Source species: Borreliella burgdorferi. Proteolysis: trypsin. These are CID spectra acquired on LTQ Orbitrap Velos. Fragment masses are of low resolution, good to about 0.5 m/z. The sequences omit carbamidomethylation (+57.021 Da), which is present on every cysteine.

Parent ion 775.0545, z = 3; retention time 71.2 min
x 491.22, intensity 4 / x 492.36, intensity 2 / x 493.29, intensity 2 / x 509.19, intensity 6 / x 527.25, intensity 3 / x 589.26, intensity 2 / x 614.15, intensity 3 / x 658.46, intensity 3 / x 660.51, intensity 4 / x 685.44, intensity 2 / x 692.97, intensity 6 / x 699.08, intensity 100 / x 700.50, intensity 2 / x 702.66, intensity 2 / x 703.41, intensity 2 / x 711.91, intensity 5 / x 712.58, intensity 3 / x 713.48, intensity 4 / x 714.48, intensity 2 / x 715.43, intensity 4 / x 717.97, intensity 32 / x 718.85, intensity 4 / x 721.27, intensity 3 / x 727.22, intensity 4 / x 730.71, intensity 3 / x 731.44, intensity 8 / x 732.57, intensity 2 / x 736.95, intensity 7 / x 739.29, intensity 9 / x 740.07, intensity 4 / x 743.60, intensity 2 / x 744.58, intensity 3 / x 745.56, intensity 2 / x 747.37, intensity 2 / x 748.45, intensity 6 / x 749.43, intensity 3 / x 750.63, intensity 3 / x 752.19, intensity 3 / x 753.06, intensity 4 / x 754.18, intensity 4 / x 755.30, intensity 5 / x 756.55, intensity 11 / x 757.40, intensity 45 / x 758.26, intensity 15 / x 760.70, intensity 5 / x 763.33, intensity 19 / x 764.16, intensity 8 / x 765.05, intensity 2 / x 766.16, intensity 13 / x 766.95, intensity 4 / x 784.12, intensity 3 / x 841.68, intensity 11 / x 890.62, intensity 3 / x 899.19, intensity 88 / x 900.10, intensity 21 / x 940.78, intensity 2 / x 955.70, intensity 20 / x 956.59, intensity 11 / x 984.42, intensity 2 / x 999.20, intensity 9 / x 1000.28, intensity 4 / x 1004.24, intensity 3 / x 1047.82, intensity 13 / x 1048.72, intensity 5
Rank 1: DGGPSLDDNLIEIGGPSANPTKR (0.90)
Modified residues: none; Chemical formula: C97H159N29O37; Calculated monoisotopic mass: 2322.1452 Da; Share of listed intensity explained: 58%; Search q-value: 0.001; Protein match: V-type ATP synthase beta chain (atpB, O51120); Protein positions: 95-117; Taxon: Borreliella burgdorferi; Residues the ladder does not order: D1-G2, N9-G14, G15-R23
Ion assignments: 841.68: y16++ | 899.19: y17++ | 955.70: y18++ | 999.20: y19++ | 1047.82: y20++ | 717.97: y21+++ | 527.25: b6 | 757.40: b8 | 699.08: b14++ | 739.29: b8-H2O | 758.26: b8 iso1